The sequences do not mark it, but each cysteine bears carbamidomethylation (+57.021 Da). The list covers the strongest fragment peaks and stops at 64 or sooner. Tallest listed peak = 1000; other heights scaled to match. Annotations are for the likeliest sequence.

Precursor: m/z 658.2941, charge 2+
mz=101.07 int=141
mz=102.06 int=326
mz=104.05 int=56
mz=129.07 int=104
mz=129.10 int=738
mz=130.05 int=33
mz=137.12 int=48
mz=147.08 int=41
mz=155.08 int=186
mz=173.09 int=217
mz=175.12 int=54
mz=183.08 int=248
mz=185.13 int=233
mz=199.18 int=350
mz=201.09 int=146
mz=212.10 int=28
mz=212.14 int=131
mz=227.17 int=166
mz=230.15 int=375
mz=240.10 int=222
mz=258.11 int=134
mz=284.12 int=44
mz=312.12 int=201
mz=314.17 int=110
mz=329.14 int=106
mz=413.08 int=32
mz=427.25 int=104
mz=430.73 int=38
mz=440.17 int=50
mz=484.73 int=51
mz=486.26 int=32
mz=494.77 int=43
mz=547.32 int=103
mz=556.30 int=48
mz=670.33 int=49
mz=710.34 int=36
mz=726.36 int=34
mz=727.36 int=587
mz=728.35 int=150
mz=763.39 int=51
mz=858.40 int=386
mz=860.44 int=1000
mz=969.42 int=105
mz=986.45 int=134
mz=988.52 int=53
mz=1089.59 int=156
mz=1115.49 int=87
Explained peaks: 101.07: immonium Q, 102.06: a(1), 104.05: immonium M, 173.09: a(2), 183.08: b(2)-H2O, 185.13: y(1), 201.09: b(2), 240.10: internal EQ-H2O, 258.11: internal EQ, 312.12: b(3)-H2O, 314.17: y(2), 329.14: internal AEQ, 427.25: y(3), 440.17: b(4)-H2O, 484.73: y(8)-H2O^2, 556.30: y(4), 670.33: y(5), 710.34: y(6)-NH3, 727.36: y(6), 858.40: y(7), 969.42: y(8)-NH3, 986.45: y(8), 1115.49: y(9)
Call: EAEQMGNELER(+10)
Certainty: 99%
Mods: a heavy SILAC label on R11
Molecular formula: C45[13C]6H84N12[15N]4O22S
Mass error: -1.0 ppm
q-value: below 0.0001
From protein: Nuclear mitotic apparatus protein 1 (NUMA1, Q14980)
Organism: Homo sapiens
Observed mass: 1314.574 Da
Order not fixed by the main ion series: E1-A2

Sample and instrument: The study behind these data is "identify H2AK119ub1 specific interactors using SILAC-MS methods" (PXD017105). The material is from Homo sapiens. The sample: strain: HEK293T; material: nuclear extract pull-down; extract: mononucleosome pull-down, in-gel digest; bait: H2AK119ub1 mononucleosome and unmodified H2A mononucleosome mixed. For digestion, trypsin was used. Instrument: Q Exactive (fragmentation by HCD).